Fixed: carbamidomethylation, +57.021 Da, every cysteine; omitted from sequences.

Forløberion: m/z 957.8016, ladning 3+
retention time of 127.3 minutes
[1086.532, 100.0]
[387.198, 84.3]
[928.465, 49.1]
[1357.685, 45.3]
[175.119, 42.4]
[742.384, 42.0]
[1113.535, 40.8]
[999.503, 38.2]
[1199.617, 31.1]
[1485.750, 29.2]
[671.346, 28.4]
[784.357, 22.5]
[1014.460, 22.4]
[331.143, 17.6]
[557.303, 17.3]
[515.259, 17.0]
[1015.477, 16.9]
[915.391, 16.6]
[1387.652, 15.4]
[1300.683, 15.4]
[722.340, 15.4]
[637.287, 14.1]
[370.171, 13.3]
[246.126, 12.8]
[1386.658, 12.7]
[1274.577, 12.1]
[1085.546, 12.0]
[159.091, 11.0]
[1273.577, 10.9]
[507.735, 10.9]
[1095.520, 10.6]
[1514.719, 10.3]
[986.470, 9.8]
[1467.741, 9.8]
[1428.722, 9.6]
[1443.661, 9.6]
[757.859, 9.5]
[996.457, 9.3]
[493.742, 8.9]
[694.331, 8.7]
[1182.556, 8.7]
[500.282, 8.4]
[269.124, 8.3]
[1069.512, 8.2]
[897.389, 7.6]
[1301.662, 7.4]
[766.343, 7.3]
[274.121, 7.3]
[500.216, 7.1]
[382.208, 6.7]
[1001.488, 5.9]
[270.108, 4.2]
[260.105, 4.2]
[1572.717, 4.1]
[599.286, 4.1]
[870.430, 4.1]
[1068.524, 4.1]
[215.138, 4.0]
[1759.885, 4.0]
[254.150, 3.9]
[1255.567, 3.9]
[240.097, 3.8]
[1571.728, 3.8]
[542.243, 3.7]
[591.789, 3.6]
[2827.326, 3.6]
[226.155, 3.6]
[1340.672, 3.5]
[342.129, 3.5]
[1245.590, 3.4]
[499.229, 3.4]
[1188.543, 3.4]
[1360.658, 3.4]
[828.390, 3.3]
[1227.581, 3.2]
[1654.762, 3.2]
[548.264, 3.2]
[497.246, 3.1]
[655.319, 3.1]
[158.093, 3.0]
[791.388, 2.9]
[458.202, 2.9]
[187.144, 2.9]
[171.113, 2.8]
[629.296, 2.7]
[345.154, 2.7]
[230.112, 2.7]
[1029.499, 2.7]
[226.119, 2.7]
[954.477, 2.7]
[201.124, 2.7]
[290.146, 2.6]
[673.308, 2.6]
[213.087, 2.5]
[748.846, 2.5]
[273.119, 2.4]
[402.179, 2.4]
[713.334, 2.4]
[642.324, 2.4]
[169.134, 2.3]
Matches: {"EQTRPGDMVVCLGAGTISAWANGLPDR": "99%"}
Mods: only the fixed ones | Matched intensity: 87% | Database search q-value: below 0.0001 | Source protein: UDP-N-acetylmuramate--L-alanine ligase (murC, Q5LU62) | Residues: 436-462 | Protein's organism: Ruegeria pomeroyi | Neutral mass: 2870.383 Da
Matched peaks:
y(1) 175.119
y(2) 290.146
y(3) 387.198
y(4) 500.282
y(5) 557.303
y(6) 671.346
y(7) 742.384
y(8) 928.465
y(9) 999.503
y(10) 1086.532
y(11) 1199.617
y(13) 1357.685
y(14) 1428.722
y(15) 1485.750
b(4) 515.259
b(7) 784.357
b(8) 915.391
b(8)^2 458.202
b(9) 1014.460
b(9)^2 507.735
b(10) 1113.535
b(11) 1273.577
b(11)^2 637.287
b(12) 1386.658
b(13) 1443.661
b(13)^2 722.340
b(14) 1514.719
b(14)^2 757.859
b(15) 1571.728
y(1)-17 158.093
y(2)-17 273.119
y(3)-17 370.171
y(10)-18 1068.524
y(10)-17 1069.512
y(12)-17^2 642.324
y(13)-17 1340.672
y(15)-18 1467.741
b(2)-18 240.097
b(3)-17 342.129
b(4)-18 497.246
b(7)-18 766.343
b(8)-18 897.389
b(9)-18 996.457
b(9)-17^2 499.229
b(10)-18 1095.520
b(10)-18^2 548.264
b(11)-18 1255.567
b(13)-18^2 713.334
b(14)-18^2 748.846
b(16)-18 1654.762
a(2) 230.112
a(9) 986.470
a(10) 1085.546
internal LG 171.113
internal TI-28 187.144
internal IS 201.124
internal PD 213.087
internal TI 215.138
internal CL-28 246.126
internal VC 260.105
internal PGD 270.108
internal CL 274.121
internal CLG 331.143
internal SAW 345.154
internal NGLP 382.208
internal CLGA 402.179
internal PGDMV 500.216
internal PGDMVV 599.286
imm W 159.091
b(11) M+1 1274.577
b(12) M+1 1387.652

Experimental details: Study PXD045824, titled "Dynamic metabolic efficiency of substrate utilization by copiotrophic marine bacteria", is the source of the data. Species listed for the study: Alteromonas macleodii and Ruegeria pomeroyi DSS-3. Protease used: trypsin. Instrument = Orbitrap Fusion.